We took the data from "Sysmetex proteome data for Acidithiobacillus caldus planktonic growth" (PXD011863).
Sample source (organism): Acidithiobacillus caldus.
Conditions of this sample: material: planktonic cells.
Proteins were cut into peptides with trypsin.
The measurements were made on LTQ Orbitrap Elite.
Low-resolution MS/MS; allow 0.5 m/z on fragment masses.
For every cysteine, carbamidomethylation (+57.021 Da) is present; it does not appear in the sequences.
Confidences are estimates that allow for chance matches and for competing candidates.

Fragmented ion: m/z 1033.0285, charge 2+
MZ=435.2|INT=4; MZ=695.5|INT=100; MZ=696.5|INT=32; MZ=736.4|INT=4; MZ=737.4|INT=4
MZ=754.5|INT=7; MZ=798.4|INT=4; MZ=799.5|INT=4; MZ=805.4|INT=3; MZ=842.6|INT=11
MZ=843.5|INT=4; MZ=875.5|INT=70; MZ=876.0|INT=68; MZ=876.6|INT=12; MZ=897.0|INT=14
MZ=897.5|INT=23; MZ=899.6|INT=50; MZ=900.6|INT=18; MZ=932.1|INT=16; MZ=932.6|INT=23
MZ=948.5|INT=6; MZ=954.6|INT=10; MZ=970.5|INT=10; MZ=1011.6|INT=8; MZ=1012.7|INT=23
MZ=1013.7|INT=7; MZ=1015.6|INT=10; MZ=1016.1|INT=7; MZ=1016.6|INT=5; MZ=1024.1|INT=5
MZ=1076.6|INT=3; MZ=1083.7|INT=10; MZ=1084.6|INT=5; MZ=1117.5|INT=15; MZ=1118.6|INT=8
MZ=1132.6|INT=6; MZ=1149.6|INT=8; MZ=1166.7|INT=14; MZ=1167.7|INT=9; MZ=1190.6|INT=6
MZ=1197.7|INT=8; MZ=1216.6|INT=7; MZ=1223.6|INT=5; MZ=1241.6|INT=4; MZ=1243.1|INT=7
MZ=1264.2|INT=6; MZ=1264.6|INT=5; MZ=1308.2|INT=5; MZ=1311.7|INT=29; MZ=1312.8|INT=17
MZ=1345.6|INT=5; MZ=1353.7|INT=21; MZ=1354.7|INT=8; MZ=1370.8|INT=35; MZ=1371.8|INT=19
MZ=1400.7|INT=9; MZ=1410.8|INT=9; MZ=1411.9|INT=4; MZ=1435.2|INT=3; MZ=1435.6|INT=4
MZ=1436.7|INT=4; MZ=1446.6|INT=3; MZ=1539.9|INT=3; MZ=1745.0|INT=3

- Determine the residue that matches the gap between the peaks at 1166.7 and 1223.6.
  For a gap of 56.9, the match is glycine (G), with residue mass 57.0.

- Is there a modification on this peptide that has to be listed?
  No modification to report.

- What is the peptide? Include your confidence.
  SDLPNQVNNALGFPYLFR [very strong]

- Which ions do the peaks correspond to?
    695.5 y5
  875.5 y15 2+
  899.6 y7
  1370.8 b13
  696.5 y5 isotope
  1311.7 y11
  1012.7 y8
  1353.7 b13-NH3
  1371.8 b13 isotope
  900.6 y7 isotope
  1312.8 y11 isotope
  932.1 y16 2+
  1166.7 b11
  842.6 y6
  1083.7 y9
  954.6 a9
  1167.7 b11 isotope
  1410.8 y12
  1197.7 y10
  1149.6 b11-NH3
  1354.7 b13-NH3 isotope
  1013.7 y8 isotope
  754.5 b7
  1024.1 p-H2O 2+
  1084.6 y9 isotope
  1223.6 b12
  1411.9 y12 isotope
  843.5 y6 isotope
  737.4 b7-NH3
  435.2 y3
  736.4 b7-H2O

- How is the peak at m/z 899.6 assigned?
  The signal at m/z 899.6 corresponds to y7, namely the last 7 residues (GFPYLFR), charge 1+.

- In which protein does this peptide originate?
  Malate dehydrogenase (BAE27_12750, A0A1E7YKA2), residues 317 to 334.